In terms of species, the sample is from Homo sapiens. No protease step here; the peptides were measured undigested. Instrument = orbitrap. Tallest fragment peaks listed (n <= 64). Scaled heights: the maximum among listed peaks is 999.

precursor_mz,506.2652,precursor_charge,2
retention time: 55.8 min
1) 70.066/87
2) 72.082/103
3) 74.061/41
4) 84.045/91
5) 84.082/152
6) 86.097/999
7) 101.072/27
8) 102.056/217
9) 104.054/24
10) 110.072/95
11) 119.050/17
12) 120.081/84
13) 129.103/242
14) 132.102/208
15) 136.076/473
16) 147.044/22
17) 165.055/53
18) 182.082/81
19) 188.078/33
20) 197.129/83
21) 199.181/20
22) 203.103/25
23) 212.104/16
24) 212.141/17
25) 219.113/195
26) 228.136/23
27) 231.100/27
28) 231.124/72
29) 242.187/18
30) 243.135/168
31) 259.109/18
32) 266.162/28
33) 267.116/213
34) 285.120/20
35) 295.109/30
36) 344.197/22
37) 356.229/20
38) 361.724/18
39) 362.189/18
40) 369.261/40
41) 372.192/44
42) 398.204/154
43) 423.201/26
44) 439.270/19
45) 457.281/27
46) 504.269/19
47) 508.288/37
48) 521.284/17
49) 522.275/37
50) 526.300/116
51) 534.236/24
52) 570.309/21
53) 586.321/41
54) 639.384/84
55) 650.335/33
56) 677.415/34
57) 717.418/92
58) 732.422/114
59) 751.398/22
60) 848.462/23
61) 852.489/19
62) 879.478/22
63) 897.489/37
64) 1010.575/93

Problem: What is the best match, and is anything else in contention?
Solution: YMKVQTEI
Conf.: 0.99

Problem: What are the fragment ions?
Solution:
72.082,immonium V
74.061,immonium T
84.045,immonium E-H2O
84.082,immonium K-NH3
86.097,immonium L/I
101.072,immonium Q
102.056,immonium E
104.054,immonium M
132.102,y1+
136.076,immonium Y
203.103,int TE-CO
228.136,int VQ
231.100,int TE
243.135,y2-H2O+
267.116,a2+
295.109,b2+
356.229,int KVQ
362.189,y3+
423.201,b3+
457.281,int KVQT
504.269,b4-H2O+
522.275,b4+
650.335,b5+
717.418,y6+
848.462,y7+

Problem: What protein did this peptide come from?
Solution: Mitogen-activated protein kinase kinase kinase 7 (MAP3K7, O43318), residues 533 to 540.

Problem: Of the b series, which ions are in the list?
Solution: b2, b3, b4 and b5.

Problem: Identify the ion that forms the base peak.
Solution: m/z 86.097 is immonium L/I: the immonium ion of leucine or isoleucine.